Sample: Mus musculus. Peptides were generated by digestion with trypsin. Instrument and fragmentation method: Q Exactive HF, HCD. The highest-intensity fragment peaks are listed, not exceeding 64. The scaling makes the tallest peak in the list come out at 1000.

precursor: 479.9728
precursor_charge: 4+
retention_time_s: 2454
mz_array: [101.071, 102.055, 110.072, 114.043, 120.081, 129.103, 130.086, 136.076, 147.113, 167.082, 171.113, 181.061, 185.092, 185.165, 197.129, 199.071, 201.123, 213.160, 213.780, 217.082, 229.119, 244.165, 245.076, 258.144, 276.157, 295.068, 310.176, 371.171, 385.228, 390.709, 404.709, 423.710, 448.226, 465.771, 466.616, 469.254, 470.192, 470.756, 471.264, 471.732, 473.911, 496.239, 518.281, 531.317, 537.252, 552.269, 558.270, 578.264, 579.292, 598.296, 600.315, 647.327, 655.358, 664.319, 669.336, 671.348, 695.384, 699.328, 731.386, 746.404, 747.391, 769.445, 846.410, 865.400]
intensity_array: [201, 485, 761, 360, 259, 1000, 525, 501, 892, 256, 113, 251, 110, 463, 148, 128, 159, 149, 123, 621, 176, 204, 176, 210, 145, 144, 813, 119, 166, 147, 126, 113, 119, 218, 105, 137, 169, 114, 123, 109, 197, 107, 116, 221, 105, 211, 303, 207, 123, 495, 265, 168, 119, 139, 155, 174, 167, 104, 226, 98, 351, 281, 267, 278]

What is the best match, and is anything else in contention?
DESVARADAHSMELEEK [0.99]

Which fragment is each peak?
* 102.055 = immonium E
* 110.072 = immonium H
* 129.103 = y1-H2O
* 130.086 = y1-NH3
* 147.113 = y1
* 217.082 = a2
* 245.076 = b2
* 258.144 = y2-H2O
* 276.157 = y2
* 496.239 = y13^3
* 518.281 = y4
* 537.252 = y9^2
* 558.270 = y15^3
* 647.327 = y5
* 699.328 = y12-H2O^2
* 865.400 = y7

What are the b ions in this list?
b2.